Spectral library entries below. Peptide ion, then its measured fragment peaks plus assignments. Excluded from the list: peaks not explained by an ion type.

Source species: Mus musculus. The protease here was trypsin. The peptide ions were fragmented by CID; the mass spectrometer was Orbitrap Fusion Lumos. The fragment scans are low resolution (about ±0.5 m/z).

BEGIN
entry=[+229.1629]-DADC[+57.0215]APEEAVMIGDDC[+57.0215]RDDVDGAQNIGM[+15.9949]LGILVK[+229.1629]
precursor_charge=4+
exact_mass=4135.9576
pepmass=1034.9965
376.28 : 763 y1
377.36 : 174 y1 isotope
475.31 : 999 y2
476.49 : 225 y2 isotope
588.30 : 875 y3
589.41 : 411 y3 isotope
594.90 : 286 y9^2 or b9^2
701.43 : 310 y4
758.38 : 880 y5
759.49 : 491 y5 isotope
762.37 : 200 b5
871.41 : 176 y6
872.36 : 113 y6 isotope
984.20 : 520 y25^3
1075.59 : 602 y8
1076.63 : 508 y8 isotope
1183.00 : 188 b19^2
1188.48 : 118 b9
1303.65 : 116 y22^2
1354.47 : 775 b23^2
1418.45 : 364 b11
END
Assignment confidence: 99%

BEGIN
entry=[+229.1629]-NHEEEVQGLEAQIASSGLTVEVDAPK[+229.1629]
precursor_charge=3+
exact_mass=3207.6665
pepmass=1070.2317
376.31 : 384 y1
473.36 : 999 y2
474.20 : 334 y2 isotope
544.34 : 459 y3
659.28 : 359 y4
758.36 : 249 y5
797.61 : 348 b12^2
887.40 : 715 y6
889.63 : 796 b14^2
967.44 : 274 b6
986.41 : 259 y7
1004.92 : 255 b17^2
1087.57 : 428 y8
1088.70 : 329 y8 isotope
1152.43 : 312 b8
1161.77 : 336 b20^2
1200.52 : 203 y9
1226.27 : 779 b21^2
1257.80 : 264 y10
1265.50 : 197 b9
1275.58 : 279 b22^2
1333.49 : 702 b23^2
1344.69 : 185 y11
1368.60 : 332 b24^2
1394.67 : 176 b10
END
Assignment confidence: 99%